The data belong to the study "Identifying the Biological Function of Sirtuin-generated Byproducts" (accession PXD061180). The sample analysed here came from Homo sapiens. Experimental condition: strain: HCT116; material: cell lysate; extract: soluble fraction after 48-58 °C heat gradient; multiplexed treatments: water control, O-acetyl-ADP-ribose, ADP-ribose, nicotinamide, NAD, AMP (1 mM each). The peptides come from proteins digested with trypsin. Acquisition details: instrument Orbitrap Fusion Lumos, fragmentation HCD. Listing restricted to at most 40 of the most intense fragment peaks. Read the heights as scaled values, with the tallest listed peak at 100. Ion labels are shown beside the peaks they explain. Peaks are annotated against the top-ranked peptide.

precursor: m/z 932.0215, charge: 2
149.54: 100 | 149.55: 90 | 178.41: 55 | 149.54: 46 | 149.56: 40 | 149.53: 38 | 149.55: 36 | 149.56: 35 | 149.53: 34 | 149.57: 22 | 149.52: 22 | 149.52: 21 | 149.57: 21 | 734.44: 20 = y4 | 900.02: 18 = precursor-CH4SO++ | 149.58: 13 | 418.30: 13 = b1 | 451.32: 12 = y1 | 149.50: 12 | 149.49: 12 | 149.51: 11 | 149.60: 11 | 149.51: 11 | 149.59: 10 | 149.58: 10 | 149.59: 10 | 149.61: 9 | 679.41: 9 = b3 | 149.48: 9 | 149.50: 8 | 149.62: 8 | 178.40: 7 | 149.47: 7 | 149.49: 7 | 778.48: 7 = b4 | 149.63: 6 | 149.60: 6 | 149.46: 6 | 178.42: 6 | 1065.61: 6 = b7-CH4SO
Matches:
1. [TMTpro]-IFNVM[Oxidation]GFPADK[TMTpro]: 0.90
Calculated mass: 1862.0257 Da
Precursor error: +1.5 ppm
Explained intensity: 10%
Species: Homo sapiens
Neutral mass: 1862.028 Da